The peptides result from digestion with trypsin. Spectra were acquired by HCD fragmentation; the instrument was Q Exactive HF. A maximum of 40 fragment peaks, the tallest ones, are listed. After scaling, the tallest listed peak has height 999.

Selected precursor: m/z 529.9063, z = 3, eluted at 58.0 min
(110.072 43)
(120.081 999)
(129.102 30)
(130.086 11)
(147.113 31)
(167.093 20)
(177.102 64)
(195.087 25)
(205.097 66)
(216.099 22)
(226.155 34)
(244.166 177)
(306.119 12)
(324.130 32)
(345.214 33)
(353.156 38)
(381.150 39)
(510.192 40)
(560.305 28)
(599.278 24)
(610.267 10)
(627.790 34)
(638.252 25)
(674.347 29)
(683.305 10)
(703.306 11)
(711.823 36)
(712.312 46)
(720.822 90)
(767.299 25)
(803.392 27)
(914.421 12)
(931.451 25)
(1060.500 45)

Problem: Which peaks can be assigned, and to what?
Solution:
y1: 147.113
y2: 244.166
y3: 345.214
y5: 560.305
y6: 674.347
y7: 803.392
y8: 931.451
y9: 1060.500
y10^2: 599.278
y11^2: 627.790
y13^2: 720.822
b2: 205.097
y1-18: 129.102
y1-17: 130.086
y2-18: 226.155
y8-17: 914.421
y12-18^2: 683.305
y13-18^2: 711.823
y13-17^2: 712.312
a2: 177.102
GH-28 internal: 167.093
GH internal: 195.087
NT internal: 216.099
EGH-18 internal: 306.119
EGH internal: 324.130
GEGH internal: 381.150
immonium H: 110.072
immonium F: 120.081

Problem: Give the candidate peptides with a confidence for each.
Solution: FGEGHEQENTNTPK - confident

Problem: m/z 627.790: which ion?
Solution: The m/z 627.790 peak is y11^2, meaning the last 11 residues (GHEQENTNTPK), charge 2+.